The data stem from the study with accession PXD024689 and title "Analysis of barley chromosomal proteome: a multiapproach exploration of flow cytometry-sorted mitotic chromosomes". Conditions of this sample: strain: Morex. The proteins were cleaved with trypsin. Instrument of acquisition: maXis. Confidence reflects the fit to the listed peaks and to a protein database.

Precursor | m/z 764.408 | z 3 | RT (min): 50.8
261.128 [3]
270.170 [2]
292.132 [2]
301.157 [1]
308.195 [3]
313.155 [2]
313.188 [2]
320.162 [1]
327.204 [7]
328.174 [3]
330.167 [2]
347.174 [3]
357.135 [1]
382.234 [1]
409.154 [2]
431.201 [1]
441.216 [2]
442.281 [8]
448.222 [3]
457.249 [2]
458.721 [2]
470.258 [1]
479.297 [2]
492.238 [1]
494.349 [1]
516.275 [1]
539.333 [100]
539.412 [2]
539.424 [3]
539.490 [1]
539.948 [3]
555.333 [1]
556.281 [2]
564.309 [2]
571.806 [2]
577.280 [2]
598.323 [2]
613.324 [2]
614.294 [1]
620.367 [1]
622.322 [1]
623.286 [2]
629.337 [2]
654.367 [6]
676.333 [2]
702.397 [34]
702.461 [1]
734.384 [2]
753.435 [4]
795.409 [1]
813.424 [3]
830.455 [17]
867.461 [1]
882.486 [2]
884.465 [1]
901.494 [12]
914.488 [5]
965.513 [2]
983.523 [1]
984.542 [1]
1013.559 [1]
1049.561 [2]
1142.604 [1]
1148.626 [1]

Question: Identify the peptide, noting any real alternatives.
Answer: M[+15.9949]IPTKPMVVETFAQYPPLGR (confidence 95%)

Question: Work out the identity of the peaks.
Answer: b2 (261.128) | y5^2+ (270.170) | int QY (292.132) | int TFA (320.162) | int PTK (327.204) | int VET (330.167) | int FAQ (347.174) | b4-H2O (441.216) | y4 (442.281) | int TFAQ (448.222) | y9-NH3^2+ (516.275) | y5 (539.333) | int PMVVE (556.281) | b10^2+ (571.806) | b11-H2O^2+ (613.324) | b11^2+ (622.322) | int PTKPMV (654.367) | y6 (702.397) | b14^2+ (795.409) | y7-NH3 (813.424) | y7 (830.455) | y8-NH3 (884.465) | y8 (901.494) | b8 (914.488) | b9 (1013.559) | b10 (1142.604)

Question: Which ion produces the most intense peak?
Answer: At m/z 539.333 the ion is y5, which denotes the last 5 residues (PPLGR), charge 1+.

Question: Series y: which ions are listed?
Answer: y4, y5, y6, y7 and y8.

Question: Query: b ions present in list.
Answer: b2, b8, b9, b10, b11 and b14.

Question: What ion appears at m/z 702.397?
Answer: The annotation at m/z 702.397 is y6, which stands for the last 6 residues (YPPLGR), charge 1+.